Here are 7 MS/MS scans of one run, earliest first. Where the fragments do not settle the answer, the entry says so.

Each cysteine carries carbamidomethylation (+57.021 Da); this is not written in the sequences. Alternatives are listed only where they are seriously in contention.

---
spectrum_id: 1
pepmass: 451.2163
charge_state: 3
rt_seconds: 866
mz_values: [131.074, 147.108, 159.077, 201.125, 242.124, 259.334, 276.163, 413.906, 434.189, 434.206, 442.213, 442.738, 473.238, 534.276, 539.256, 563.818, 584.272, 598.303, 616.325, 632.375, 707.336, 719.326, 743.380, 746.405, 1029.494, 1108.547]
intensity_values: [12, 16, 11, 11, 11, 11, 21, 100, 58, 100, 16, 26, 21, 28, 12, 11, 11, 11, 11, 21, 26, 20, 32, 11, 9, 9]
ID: not identified

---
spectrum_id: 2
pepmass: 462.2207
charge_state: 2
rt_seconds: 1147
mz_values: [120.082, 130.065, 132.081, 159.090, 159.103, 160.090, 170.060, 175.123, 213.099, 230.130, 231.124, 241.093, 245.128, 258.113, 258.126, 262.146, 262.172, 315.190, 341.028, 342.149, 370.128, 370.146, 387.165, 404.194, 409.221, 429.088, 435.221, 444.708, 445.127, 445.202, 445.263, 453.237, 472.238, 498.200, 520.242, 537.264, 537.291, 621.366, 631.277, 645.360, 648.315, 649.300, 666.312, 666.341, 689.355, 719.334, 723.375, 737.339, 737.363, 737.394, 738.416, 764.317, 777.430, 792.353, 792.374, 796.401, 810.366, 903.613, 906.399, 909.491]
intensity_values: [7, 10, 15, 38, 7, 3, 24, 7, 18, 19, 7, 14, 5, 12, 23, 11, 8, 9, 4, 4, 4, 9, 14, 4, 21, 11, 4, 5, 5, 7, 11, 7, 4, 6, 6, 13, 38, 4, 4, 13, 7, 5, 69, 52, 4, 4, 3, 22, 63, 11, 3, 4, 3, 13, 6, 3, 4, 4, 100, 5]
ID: WAEQFSR - uncertain
Peak assignments: 120.082 (immonium F), 159.090 (immonium W), 230.130 (a2), 245.128 (y2-17), 258.126 (b2), 387.165 (b3), 409.221 (y3), 498.200 (b4-17), 520.242 (y4-17), 648.315 (y5-18), 649.300 (y5-17), 666.312 (y5), 719.334 (y6-18), 737.363 (y6)

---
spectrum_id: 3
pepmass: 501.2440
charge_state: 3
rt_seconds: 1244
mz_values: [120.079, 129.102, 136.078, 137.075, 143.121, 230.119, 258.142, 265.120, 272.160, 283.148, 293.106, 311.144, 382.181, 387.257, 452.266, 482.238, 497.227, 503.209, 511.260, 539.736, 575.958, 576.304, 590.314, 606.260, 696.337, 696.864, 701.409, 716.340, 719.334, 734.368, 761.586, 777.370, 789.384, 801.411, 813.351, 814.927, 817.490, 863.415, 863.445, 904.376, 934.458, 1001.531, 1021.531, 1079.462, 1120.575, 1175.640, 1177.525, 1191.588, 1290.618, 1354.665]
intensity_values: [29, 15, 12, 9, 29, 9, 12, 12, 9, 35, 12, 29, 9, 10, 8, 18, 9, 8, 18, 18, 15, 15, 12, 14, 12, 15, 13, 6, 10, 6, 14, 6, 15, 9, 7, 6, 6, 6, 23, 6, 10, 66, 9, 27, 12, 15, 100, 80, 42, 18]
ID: FYAVSDTHSAYIK - uncertain
Peak assignments: 120.079 (immonium F), 129.102 (y1-18), 136.078 (immonium Y), 283.148 (a2), 311.144 (b2), 382.181 (b3), 511.260 (y9^2+), 801.411 (y7-18), 934.458 (y8), 1079.462 (b10), 1120.575 (y10), 1191.588 (y11), 1354.665 (y12)

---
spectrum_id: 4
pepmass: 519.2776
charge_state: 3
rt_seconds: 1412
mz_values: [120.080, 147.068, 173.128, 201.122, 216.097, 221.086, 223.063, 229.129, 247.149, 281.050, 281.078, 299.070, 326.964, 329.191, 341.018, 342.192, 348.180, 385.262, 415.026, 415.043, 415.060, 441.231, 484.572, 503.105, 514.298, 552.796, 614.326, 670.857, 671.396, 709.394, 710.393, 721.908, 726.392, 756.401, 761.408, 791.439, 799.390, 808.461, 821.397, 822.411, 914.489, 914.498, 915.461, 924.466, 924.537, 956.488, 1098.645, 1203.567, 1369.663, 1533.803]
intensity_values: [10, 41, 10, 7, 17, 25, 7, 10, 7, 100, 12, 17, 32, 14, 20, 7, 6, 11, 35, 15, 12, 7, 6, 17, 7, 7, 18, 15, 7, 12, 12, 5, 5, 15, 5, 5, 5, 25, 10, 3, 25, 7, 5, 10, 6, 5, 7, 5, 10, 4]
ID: SQLEAISAAYHPIR - favoured
Peak assignments: 216.097 (b2), 385.262 (y3), 614.326 (y11^2+), 670.857 (y12^2+), 726.392 (y13-17^2+), 756.401 (y6), 914.489 (y8)

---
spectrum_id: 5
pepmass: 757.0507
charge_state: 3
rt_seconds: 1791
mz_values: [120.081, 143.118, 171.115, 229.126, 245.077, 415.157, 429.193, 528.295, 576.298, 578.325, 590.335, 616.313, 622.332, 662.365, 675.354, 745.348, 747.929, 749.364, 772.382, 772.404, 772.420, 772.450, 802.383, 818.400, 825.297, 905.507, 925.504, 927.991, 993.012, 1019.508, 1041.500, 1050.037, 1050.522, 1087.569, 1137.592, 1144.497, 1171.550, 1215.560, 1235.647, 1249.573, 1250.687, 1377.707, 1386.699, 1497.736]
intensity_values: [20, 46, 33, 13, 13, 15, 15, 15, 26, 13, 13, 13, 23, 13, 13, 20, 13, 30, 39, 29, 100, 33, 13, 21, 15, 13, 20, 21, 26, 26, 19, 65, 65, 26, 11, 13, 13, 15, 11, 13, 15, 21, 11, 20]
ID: AVDELNLHQYSNLPQWVSR - favoured
Peak assignments: 143.118 (a2), 171.115 (b2), 429.193 (internal-HQY), 616.313 (y10-18^2+), 675.354 (y5), 749.364 (b13^2+), 772.404 (y6), 927.991 (y15^2+), 1041.500 (y17-17^2+), 1050.037 (y17^2+), 1377.707 (y11), 1497.736 (b13)

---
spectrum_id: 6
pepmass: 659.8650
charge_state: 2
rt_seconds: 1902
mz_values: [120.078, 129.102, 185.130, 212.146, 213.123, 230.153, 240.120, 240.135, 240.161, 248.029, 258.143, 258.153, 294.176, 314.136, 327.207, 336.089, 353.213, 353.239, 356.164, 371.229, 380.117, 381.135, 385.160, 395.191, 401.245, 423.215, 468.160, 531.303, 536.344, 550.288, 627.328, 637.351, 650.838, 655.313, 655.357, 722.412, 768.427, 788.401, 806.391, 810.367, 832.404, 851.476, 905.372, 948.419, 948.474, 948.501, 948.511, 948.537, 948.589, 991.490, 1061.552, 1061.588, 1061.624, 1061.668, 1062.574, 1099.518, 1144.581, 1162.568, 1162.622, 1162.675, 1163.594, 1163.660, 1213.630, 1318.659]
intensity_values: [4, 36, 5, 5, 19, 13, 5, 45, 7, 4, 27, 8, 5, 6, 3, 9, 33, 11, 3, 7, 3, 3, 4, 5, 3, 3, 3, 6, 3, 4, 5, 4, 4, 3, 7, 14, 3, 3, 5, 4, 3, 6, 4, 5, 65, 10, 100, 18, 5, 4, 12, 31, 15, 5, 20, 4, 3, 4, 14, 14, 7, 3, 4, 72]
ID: unknown

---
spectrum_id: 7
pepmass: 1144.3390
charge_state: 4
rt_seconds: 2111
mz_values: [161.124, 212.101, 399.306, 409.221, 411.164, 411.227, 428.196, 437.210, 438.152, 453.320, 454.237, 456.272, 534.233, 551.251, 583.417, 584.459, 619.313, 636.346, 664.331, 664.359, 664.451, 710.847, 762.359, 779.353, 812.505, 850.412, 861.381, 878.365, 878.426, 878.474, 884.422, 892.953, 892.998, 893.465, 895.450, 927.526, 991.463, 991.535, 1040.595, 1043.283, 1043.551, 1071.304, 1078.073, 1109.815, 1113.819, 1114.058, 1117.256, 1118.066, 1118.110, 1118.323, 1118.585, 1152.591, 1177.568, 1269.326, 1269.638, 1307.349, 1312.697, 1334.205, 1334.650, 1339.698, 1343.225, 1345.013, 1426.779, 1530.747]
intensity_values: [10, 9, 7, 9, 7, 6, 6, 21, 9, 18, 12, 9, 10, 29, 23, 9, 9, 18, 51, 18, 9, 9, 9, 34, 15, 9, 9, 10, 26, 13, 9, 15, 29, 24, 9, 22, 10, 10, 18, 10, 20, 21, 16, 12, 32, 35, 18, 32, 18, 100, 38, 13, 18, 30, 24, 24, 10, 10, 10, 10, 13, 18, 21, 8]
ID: not identified

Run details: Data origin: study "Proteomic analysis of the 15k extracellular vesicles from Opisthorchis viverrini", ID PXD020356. Sample species: Opisthorchis viverrini. The study characterises the proteome of the larger extracellular vesicles (microvesicles pelleting at 15,000 g) released by the liver fluke Opisthorchis viverrini. Vesicles were split into surface-exposed peptides, luminal cargo and membrane-associated proteins, and each fraction was analysed by LC-MS/MS. 15k EVs trypsin-shaved for surface peptides; sonicated to release cargo; pellet solubilised in Triton X-100/SDS for membrane proteins; SDS-PAGE in-gel digestion; Zip-Tip desalting; nanoLC C18 3-40% acetonitrile gradient; TripleTOF 6600 positive-mode IDA. Recorded for this sample: material: extracellular vesicles pelleting at 15,000 g (microvesicles); extract: EV cargo (luminal) proteins. Digested with trypsin. Measurements were performed with TripleTOF 6600 as the instrument.